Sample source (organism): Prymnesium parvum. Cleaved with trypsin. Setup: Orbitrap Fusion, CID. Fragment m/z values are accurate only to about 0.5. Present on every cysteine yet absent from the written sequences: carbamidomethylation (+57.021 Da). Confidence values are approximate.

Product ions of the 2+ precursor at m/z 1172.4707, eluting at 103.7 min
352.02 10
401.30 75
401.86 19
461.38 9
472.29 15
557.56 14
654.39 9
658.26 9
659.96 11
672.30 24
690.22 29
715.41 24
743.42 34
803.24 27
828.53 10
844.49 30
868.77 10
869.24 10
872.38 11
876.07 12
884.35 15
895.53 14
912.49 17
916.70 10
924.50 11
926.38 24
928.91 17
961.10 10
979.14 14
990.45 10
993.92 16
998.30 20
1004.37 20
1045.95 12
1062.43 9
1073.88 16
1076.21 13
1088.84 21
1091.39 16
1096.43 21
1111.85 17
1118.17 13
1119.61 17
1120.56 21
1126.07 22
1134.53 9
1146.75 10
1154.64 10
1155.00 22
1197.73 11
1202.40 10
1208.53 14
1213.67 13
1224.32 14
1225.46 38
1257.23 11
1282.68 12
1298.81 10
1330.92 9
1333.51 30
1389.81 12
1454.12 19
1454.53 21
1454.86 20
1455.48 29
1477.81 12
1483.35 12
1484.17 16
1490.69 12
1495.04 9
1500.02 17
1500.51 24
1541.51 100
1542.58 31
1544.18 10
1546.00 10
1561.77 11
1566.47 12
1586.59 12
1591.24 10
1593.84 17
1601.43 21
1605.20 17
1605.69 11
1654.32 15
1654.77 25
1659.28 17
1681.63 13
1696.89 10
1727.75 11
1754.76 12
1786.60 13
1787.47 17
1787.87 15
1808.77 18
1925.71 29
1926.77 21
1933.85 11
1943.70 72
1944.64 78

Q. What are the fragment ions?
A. 401.30 is y3 +PER; 743.42 is y7; 844.49 is y8 +T; 1004.37 is y9 +C; 1119.61 is y10 +D; 1282.68 is y11 +Y; 1454.53 is y13 +GD; 1541.51 is y14 +S; 1654.77 is y15 +L; 928.91 is y17 2+ +AM; 690.22 is b6; 803.24 is b7 +L; 1062.43 is b10 +SGD; 1225.46 is b11 +Y; 1500.51 is b13 +DC; 1601.43 is b14 +T; 1787.47 is b16 +GE; 1943.70 is b18 +GV; 672.30 is b6-H2O; 872.38 is b8-H2O; 1925.71 is b18-H2O; 1542.58 is y14 13C; 1926.77 is b18-H2O 13C; 1944.64 is b18 13C

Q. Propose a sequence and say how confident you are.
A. GDWEAMLSGDYDCTGEGVPER (very high)

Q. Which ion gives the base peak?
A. mz=1541.51; ion=y14; description=the last 14 residues (SGDYDCTGEGVPER), charge 1+

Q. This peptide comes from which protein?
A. Nicotinamide phosphoribosyltransferase (AB1Y20_014084, A0AB34IIR9), residues 378 to 398.